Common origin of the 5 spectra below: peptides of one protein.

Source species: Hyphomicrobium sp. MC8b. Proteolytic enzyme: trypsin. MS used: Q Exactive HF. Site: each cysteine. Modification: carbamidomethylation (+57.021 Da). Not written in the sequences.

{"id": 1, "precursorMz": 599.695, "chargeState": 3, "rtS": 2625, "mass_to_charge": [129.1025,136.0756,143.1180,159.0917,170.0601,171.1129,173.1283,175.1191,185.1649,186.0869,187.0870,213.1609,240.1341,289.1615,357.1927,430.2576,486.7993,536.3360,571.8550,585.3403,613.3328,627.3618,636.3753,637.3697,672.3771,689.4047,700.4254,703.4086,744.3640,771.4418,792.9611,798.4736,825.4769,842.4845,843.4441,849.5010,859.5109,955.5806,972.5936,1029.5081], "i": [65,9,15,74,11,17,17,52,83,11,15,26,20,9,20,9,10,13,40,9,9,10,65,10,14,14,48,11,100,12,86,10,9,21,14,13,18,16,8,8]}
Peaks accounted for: 143.1180 -> internal IG-CO; 171.1129 -> internal IG; 175.1191 -> y1; 185.1649 -> a2; 186.0869 -> internal GQ; 213.1609 -> b2; 430.2576 -> y8(2+); 486.7993 -> y9(2+); 536.3360 -> y10(2+); 571.8550 -> y11(2+); 585.3403 -> y5-NH3; 627.3618 -> y12-H2O(2+); 636.3753 -> y12(2+); 637.3697 -> b6-H2O; 672.3771 -> y6-NH3; 689.4047 -> y6; 700.4254 -> y13(2+); 771.4418 -> y7-NH3; 792.9611 -> y15(2+); 825.4769 -> b8; 842.4845 -> y8-NH3; 849.5010 -> y16(2+); 859.5109 -> y8; 955.5806 -> y9-NH3; 972.5936 -> y9
Best candidate: VIGQKEAVIAVSTAVRR
ID confidence: 0.99

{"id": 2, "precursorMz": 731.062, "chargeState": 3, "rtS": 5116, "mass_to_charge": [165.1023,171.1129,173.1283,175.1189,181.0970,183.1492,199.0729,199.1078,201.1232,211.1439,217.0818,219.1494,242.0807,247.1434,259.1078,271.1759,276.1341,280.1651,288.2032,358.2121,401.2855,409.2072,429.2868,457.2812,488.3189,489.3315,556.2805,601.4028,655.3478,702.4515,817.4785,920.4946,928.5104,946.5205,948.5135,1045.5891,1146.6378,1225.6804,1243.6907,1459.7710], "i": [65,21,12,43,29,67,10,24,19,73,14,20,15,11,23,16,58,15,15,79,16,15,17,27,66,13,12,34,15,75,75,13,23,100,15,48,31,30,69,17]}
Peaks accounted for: 171.1129 -> internal PT-CO; 173.1283 -> internal TV-CO; 175.1189 -> y1; 181.0970 -> internal PT-H2O; 183.1492 -> internal PI-CO; 199.0729 -> internal SE-H2O; 199.1078 -> internal PT; 201.1232 -> internal TV; 211.1439 -> internal PI; 217.0818 -> internal SE; 219.1494 -> internal FV-CO; 247.1434 -> internal FV; 259.1078 -> b2-NH3; 271.1759 -> y2-NH3; 276.1341 -> b2; 288.2032 -> y2; 358.2121 -> internal PIF; 401.2855 -> y3; 457.2812 -> internal PIFV; 488.3189 -> y4; 601.4028 -> y5; 702.4515 -> y6; 817.4785 -> y7; 928.5104 -> y8-H2O; 946.5205 -> y8; 1045.5891 -> y9; 1146.6378 -> y10; 1225.6804 -> y11-H2O; 1243.6907 -> y11; 1459.7710 -> y13
Best candidate: FQPIFVSEPTVEDTISILR
ID confidence: 0.99

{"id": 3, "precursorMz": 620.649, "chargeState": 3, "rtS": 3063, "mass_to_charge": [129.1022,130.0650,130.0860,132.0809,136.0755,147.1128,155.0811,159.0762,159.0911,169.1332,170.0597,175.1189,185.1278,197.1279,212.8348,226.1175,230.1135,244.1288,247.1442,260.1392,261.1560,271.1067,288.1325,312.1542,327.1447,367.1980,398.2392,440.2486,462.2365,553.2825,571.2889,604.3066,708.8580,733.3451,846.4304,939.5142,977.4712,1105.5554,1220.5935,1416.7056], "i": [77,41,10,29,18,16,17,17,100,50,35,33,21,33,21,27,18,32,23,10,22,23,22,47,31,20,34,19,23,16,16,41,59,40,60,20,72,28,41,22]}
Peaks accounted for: 129.1022 -> y1-H2O; 130.0860 -> y1-NH3; 147.1128 -> y1; 159.0762 -> internal TG; 159.0911 -> imm W; 169.1332 -> internal VP-CO; 197.1279 -> internal VP; 244.1288 -> y2-H2O; 260.1392 -> a2; 288.1325 -> b2; 312.1542 -> internal PVD; 327.1447 -> b3-H2O; 440.2486 -> internal PVDK; 553.2825 -> y9(2+); 571.2889 -> internal PVDKM; 604.3066 -> y5; 708.8580 -> y12(2+); 733.3451 -> y6; 846.4304 -> y7; 977.4712 -> y8; 1105.5554 -> y9; 1220.5935 -> y10; 1416.7056 -> y12
Best candidate: WTGVPVDKMLEGERDK
ID confidence: 0.99

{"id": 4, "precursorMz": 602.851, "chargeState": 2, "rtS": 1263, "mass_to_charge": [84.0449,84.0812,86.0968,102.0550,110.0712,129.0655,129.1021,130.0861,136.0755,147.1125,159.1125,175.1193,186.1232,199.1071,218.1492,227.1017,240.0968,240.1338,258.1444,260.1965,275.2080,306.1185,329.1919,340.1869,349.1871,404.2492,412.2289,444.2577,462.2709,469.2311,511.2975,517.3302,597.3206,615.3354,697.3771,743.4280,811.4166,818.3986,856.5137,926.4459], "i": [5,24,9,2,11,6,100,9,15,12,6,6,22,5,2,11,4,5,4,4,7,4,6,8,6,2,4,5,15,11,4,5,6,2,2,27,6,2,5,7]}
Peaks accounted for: 84.0449 -> imm E-H2O; 84.0812 -> imm K-NH3; 86.0968 -> imm L/I; 102.0550 -> imm E; 129.1021 -> y1-H2O; 130.0861 -> y1-NH3; 136.0755 -> imm Y; 147.1125 -> y1; 275.2080 -> y2; 340.1869 -> internal IPE; 349.1871 -> b3; 404.2492 -> y3; 444.2577 -> b4-H2O; 462.2709 -> b4; 469.2311 -> internal PELE; 517.3302 -> y4; 597.3206 -> internal PELEK; 743.4280 -> y6; 856.5137 -> y7
Best candidate: YGKIPELEKK
ID confidence: 0.99

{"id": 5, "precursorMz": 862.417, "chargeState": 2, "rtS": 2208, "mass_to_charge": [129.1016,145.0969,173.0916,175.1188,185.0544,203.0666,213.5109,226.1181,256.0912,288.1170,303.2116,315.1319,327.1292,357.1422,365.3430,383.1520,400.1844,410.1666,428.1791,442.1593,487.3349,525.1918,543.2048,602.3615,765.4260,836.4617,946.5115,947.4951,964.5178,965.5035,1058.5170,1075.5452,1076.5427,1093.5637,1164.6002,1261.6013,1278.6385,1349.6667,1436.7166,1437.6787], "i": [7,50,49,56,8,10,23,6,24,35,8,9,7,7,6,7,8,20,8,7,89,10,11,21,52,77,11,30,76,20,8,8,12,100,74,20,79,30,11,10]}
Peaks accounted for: 145.0969 -> a2; 173.0916 -> b2; 175.1188 -> y1; 185.0544 -> internal DS-H2O; 203.0666 -> internal DS; 288.1170 -> b3; 303.2116 -> y2; 315.1319 -> internal NAE; 357.1422 -> b4-H2O; 400.1844 -> internal AEQA; 428.1791 -> b5-H2O; 487.3349 -> y4; 543.2048 -> b6-NH3; 602.3615 -> y5; 765.4260 -> y6; 836.4617 -> y7; 946.5115 -> y8-H2O; 947.4951 -> y8-NH3; 964.5178 -> y8; 1075.5452 -> y9-H2O; 1076.5427 -> y9-NH3; 1093.5637 -> y9; 1164.6002 -> y10; 1261.6013 -> y11-NH3; 1278.6385 -> y11; 1349.6667 -> y12; 1436.7166 -> y13
Best candidate: TADSANAEQAYDALKR
ID confidence: 0.99

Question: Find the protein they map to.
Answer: Chaperone protein ClpB (clpB, N0BHX2, Hyphomicrobium denitrificans).

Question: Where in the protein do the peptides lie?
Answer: TADSANAEQAYDALKR (149-164), FQPIFVSEPTVEDTISILR (334-352), YGKIPELEKK (504-513), WTGVPVDKMLEGERDK (543-558), VIGQKEAVIAVSTAVRR (570-586).

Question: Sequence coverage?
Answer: They account for 78 of the protein's 864 residues (9%).